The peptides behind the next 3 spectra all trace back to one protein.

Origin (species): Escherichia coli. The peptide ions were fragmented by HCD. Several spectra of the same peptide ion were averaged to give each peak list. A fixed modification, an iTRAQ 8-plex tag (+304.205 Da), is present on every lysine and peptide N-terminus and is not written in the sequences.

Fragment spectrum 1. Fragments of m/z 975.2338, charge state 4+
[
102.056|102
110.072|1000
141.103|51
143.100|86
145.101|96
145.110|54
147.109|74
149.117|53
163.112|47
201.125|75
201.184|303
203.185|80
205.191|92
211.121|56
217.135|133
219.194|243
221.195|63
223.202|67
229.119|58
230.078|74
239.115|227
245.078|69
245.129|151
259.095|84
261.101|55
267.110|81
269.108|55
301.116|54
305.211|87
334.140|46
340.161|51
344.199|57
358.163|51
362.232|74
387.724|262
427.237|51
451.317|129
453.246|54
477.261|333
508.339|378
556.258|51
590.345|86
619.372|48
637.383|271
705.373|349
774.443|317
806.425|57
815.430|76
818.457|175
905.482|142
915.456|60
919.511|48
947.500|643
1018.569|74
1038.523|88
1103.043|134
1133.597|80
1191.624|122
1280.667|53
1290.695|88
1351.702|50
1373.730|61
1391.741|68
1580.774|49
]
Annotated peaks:
| m/z | ion |
|---|---|
| 102.056 | imm. E |
| 110.072 | imm. H |
| 201.125 | int. VT |
| 211.121 | int. TH-CO |
| 217.135 | int. PF-CO |
| 229.119 | int. DI |
| 230.078 | int. ND |
| 239.115 | int. TH |
| 245.078 | int. DE |
| 245.129 | int. PF |
| 267.110 | int. HE |
| 269.108 | int. MH |
| 301.116 | int. NDA |
| 305.211 | whole tag |
| 334.140 | int. DAF |
| 340.161 | int. THT |
| 344.199 | int. PFV |
| 358.163 | int. DLE |
| 362.232 | b1 |
| 387.724 | y4++ |
| 451.317 | y1 |
| 453.246 | y5++ |
| 477.261 | b2 |
| 508.339 | y2 |
| 590.345 | b3 |
| 619.372 | y3-H2O |
| 637.383 | y3 |
| 705.373 | b4 |
| 774.443 | y4 |
| 806.425 | b12-H2O++ |
| 815.430 | b12++ |
| 818.457 | b5 |
| 905.482 | y5 |
| 915.456 | b14-H2O++ |
| 919.511 | a6 |
| 947.500 | b6 |
| 1018.569 | y6 |
| 1038.523 | b16++ |
| 1103.043 | b17++ |
| 1133.597 | y7 |
| 1191.624 | b8 |
| 1280.667 | y8 |
| 1290.695 | b9 |
| 1351.702 | y9 |
| 1373.730 | b10-H2O |
| 1391.741 | b10 |
| 1580.774 | y11 |
Call: GDIDLEPFVTHTMSLDEINDAFDLMHEGK (very strong, 99%)

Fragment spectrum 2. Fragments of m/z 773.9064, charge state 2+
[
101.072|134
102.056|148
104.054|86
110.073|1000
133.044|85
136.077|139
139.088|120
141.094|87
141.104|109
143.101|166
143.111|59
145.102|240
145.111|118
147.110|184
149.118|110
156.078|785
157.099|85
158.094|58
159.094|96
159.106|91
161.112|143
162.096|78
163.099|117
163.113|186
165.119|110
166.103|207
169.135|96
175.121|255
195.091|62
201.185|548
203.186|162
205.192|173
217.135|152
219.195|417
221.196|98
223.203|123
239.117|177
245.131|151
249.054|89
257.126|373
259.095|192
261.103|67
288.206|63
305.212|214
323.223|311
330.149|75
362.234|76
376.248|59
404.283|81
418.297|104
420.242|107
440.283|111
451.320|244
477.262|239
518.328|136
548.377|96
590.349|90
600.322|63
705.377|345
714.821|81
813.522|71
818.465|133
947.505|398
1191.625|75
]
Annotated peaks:
| m/z | ion |
|---|---|
| 102.056 | imm. E |
| 110.073 | imm. H |
| 156.078 | y1 |
| 239.117 | y2-H2O |
| 257.126 | y2 |
| 305.212 | whole tag |
| 362.234 | b1 |
| 477.262 | b2 |
| 590.349 | b3 |
| 600.322 | y5 |
| 705.377 | b4 |
| 818.465 | b5 |
| 947.505 | b6 |
| 1191.625 | b8 |
Call: GDIDLEPFVTH (very strong, 99%)

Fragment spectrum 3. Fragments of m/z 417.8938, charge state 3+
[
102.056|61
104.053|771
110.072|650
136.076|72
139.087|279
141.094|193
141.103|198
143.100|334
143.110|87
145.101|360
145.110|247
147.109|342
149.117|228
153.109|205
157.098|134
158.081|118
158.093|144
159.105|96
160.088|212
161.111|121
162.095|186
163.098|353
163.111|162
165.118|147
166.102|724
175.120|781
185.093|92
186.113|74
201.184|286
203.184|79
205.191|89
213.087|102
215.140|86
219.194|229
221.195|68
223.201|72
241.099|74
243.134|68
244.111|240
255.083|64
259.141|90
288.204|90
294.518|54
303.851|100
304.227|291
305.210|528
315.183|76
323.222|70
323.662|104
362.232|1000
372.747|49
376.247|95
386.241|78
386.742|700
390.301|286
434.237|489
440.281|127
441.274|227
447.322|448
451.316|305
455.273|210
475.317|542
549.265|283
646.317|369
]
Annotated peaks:
| m/z | ion |
|---|---|
| 104.053 | imm. M |
| 158.093 | y1-NH3 |
| 175.120 | y1 |
| 259.141 | y2-NH3 |
| 305.210 | whole tag |
| 323.662 | y6++ |
| 362.232 | b1 |
| 434.237 | y4 |
| 447.322 | a2 |
| 475.317 | b2 |
| 549.265 | y5 |
| 646.317 | y6 |
Call: GLMPDGTTR (very strong, 99%)

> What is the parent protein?
S-(hydroxymethyl)glutathione dehydrogenase (frmA, P25437).

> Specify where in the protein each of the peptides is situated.
GLMPDGTTR (116-124), GDIDLEPFVTH (333-343), GDIDLEPFVTHTMSLDEINDAFDLMHEGK (333-361).

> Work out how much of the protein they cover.
The peptides include 38 of the 369 residues of the protein (10%).